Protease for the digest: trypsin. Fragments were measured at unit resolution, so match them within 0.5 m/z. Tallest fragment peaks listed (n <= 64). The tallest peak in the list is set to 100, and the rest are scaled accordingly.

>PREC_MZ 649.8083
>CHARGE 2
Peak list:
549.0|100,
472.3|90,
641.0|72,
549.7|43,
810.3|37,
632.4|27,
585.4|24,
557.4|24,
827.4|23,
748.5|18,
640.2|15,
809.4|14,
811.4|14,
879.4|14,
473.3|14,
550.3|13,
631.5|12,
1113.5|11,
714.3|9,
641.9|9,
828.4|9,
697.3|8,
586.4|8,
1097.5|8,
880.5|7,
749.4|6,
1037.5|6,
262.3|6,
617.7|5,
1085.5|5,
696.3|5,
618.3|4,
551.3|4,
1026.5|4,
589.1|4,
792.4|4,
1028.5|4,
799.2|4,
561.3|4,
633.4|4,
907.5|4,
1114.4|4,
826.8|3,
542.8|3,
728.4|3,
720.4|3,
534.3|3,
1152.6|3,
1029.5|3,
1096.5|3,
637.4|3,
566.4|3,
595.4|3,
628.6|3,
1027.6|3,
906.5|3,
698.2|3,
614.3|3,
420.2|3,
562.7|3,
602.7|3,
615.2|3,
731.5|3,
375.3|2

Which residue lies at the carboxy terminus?
That is lysine (K).

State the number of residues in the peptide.
Peptide length = 11 residues.

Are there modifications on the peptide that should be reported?
Yes, this peptide has oxidation on M4.

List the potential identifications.
ANSM[+15.9949]MYLPIDK (confidence 0.99)

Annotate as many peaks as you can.
375.3 is y(3) +IDK; 472.3 is y(4) +P; 585.4 is y(5) +L; 748.5 is y(6) +Y; 879.4 is y(7) +M; 1026.5 is y(8) +M[+15.9949]; 1113.5 is y(9) +S; 557.4 is y(9) 2+; 420.2 is b(4); 551.3 is b(5) +M; 714.3 is b(6) +Y; 827.4 is b(7) +L; 1037.5 is b(9) +PI; 1152.6 is b(10) +D; 731.5 is y(6)-NH3; 1096.5 is y(9)-NH3; 534.3 is b(5)-NH3; 696.3 is b(6)-H2O; 697.3 is b(6)-NH3; 809.4 is b(7)-H2O; 810.3 is b(7)-NH3; 906.5 is b(8)-H2O; 641.0 is p-H2O 2+; 473.3 is y(4) iso1; 586.4 is y(5) iso1; 698.2 is b(6)-NH3 iso1; 749.4 is y(6) iso1; 811.4 is b(7)-NH3 iso1; 828.4 is b(7) iso1; 880.5 is y(7) iso1; 1027.6 is y(8) iso1; 1114.4 is y(9) iso1

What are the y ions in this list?
y3, y4, y5, y6, y7, y8 and y9.

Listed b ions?
b4, b5, b6, b7, b9 and b10.